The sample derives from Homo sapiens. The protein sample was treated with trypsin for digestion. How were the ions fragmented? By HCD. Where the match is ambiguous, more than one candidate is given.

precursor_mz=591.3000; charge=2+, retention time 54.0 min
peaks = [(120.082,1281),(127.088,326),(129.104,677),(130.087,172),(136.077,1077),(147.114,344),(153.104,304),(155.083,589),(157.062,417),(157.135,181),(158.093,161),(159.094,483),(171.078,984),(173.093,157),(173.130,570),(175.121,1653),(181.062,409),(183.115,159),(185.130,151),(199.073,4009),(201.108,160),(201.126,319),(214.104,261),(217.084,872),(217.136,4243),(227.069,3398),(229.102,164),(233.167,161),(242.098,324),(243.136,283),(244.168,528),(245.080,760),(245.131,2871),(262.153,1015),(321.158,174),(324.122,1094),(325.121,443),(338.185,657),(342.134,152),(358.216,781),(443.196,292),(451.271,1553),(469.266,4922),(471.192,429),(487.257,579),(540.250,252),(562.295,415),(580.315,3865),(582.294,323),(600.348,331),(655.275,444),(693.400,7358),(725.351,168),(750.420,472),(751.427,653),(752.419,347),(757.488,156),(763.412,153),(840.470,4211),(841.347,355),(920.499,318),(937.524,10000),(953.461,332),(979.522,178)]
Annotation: 175.12 is y1 +R, 338.19 is y2 +Y, 451.27 is y3 +L, 580.32 is y4 +E, 693.40 is y5 +L, 840.47 is y6 +F, 937.52 is y7 +P, 469.27 is y7²⁺, 245.08 is b2 +[Acetyl]-SD, 342.13 is b3 +P, 158.09 is y1-NH3, 321.16 is y2-NH3, 920.50 is y7-NH3, 227.07 is b2-H2O, 324.12 is b3-H2O, 471.19 is b4-H2O, 217.08 is a2, 582.29 is parent-H2O²⁺, 217.14 is PF-CO internal, 243.14 is LE internal, 245.13 is PF internal, 358.22 is PFL internal, 487.26 is PFLE internal, 600.35 is PFLEL internal, 763.41 is PFLELY internal, 120.08 is F immonium, 136.08 is Y immonium
Interpretation: [Acetyl]-SDPFLELYR, confident, 99%
Error: +7.6 ppm
Bonds covered: 7 of 8
Protein: Copine-7 (CPNE7, Q9UBL6)
Position in protein: 250-258
Order taken from the database: S1-D2